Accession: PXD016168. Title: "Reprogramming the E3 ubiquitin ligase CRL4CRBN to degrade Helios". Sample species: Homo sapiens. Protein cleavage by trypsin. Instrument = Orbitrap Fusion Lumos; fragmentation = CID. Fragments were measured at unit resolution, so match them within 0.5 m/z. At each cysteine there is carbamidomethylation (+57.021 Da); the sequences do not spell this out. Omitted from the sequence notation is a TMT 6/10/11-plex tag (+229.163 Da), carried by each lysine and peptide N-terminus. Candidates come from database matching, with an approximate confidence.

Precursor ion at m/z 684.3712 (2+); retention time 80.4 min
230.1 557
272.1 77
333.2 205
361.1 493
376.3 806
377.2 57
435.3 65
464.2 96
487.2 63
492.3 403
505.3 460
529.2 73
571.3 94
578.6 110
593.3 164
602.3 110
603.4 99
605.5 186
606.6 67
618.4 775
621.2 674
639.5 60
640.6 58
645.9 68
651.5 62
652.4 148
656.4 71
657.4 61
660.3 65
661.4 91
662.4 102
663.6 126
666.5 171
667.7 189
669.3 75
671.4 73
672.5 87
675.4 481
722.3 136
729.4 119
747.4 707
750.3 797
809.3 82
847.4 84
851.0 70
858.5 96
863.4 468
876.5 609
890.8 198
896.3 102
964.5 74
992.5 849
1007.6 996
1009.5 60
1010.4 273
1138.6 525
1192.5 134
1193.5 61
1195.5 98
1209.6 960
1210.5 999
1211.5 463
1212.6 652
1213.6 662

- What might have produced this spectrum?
  MMEELEK
Reliability: high

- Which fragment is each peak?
  333.2 → a1
361.1 → b1
376.3 → y1
377.2 → y1 isotope
464.2 → a2
487.2 → y2-H2O
492.3 → b2
505.3 → y2
593.3 → a3
618.4 → y3
621.2 → b3
675.4 → precursor-H2O^2+
722.3 → a4
729.4 → y4-H2O
747.4 → y4
750.3 → b4
858.5 → y5-H2O
863.4 → b5
876.5 → y5
964.5 → a6
992.5 → b6
1007.6 → y6

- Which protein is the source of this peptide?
  Centrosomal protein of 85 kDa-like (CEP85L, Q5SZL2), residues 654 to 660.

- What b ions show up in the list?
  b1, b2, b3, b4, b5 and b6.

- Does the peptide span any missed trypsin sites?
  It has none.

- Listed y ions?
  y1, y2, y3, y4, y5 and y6.